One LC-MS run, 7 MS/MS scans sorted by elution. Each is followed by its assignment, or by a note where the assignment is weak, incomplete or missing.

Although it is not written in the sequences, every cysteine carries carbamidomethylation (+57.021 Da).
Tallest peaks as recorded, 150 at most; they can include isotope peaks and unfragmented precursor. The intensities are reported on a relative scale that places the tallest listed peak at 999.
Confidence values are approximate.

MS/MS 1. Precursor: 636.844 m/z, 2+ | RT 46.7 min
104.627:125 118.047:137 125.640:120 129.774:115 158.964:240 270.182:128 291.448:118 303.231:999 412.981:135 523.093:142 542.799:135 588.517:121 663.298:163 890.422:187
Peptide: VGLLNIGEESNK [fairly confident, 90%]
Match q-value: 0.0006
Measured neutral mass: 1271.673 Da
Order not fixed by the main ion series: V1-L3, N5-I6, G7-K12
What each peak is:
- 890.422: y8
- 663.298: y6
- 270.182: b3

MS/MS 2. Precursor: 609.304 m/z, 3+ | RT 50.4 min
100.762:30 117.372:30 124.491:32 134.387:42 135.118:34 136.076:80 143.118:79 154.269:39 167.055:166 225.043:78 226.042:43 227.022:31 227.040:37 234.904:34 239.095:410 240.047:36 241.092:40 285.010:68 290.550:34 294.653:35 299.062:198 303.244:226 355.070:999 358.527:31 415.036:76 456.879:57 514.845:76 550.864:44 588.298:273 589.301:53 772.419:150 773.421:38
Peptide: GLYTGYDNAVALPSAADK [tentative, 60%]
Measured neutral mass: 1824.890 Da
What each peak is:
- 588.298: y6
- 772.419: y8
- 136.076: immonium Y
- 143.118: a2
- 589.301: y6 13C
- 773.421: y8 13C
- 294.653: y6++

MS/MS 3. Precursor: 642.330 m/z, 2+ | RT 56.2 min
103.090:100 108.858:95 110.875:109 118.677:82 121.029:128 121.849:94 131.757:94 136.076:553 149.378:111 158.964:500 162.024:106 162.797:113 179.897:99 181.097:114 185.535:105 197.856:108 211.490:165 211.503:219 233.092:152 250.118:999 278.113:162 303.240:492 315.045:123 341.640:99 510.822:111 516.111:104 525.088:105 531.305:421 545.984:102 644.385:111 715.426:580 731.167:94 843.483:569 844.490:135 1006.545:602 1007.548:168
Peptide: NYYQAIGWLR [confident, 99%]
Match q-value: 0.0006
Measured neutral mass: 1282.645 Da
Order not fixed by the main ion series: N1-Y2, G7-R10
What each peak is:
- 250.118: a2
- 1006.545: y8
- 715.426: y6
- 843.483: y7
- 136.076: immonium Y
- 531.305: y4
- 1007.548: y8 13C
- 278.113: b2
- 844.490: y7 13C
- 644.385: y5

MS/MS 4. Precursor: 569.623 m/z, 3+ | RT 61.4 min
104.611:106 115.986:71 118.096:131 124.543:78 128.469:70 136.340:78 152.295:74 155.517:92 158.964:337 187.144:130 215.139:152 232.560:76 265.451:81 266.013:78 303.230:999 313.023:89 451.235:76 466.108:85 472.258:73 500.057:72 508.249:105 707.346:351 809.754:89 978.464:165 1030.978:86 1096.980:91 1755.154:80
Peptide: TLVANMVDGVAQGFER [fairly confident, 90%]
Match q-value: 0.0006
Measured neutral mass: 1705.847 Da
Order not fixed by the main ion series: T1-L2, V3-V7, D8-V10, A11-Q12, F14-R16
What each peak is:
- 707.346: y6
- 978.464: y9
- 215.139: b2
- 187.144: a2
- 508.249: y4
- 451.235: y3

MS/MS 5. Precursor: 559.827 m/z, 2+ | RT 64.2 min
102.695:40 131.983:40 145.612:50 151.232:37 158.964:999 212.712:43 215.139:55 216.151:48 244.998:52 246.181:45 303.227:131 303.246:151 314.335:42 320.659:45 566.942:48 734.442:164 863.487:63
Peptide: AAIELLFDVK [fairly confident, 90%]
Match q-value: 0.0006
Measured neutral mass: 1117.639 Da
Order not fixed by the main ion series: A1-I3, L5-D8, V9-K10
What each peak is:
- 734.442: y6
- 863.487: y7
- 246.181: y2

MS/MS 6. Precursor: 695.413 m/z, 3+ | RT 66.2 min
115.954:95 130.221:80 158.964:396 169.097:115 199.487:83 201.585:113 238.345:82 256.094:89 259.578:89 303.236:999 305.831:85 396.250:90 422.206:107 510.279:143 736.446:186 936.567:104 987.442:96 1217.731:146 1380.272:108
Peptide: QLQSLTPVPALSILLPTHR [tentative, 60%]
Measured neutral mass: 2083.217 Da
What each peak is:
- 736.446: y6
- 1217.731: y11
- 510.279: y4
- 936.567: y8

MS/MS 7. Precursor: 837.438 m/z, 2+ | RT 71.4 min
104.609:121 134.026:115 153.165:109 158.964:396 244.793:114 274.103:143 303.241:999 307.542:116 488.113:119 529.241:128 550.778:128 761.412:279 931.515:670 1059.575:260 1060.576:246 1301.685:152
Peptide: ASDVEIQGILMGVWR [fairly confident, 90%]
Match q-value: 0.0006
Measured neutral mass: 1672.861 Da
Order not fixed by the main ion series: A1-D3, V4-I6, G8-I9, L10-R15
What each peak is:
- 931.515: y8
- 761.412: y6
- 1059.575: y9
- 1060.576: y9 13C
- 274.103: b3

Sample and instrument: Species sampled: Synechocystis sp. PCC 6803. Conditions of this sample: strain: FLAG-ChlG/ΔchlG/ΔhliC; genotype: FLAG-tagged ChlG, chlG deletion, hliC knockout; material: thylakoid membranes; treatment: high light (300 µmol photons m-2 s-1); time: 2 h high light; medium: BG11; extract: anti-FLAG pulldown of FLAG-ChlG complexes. Protein digestion was performed with trypsin. Tandem mass spectra were obtained on Q Exactive HF.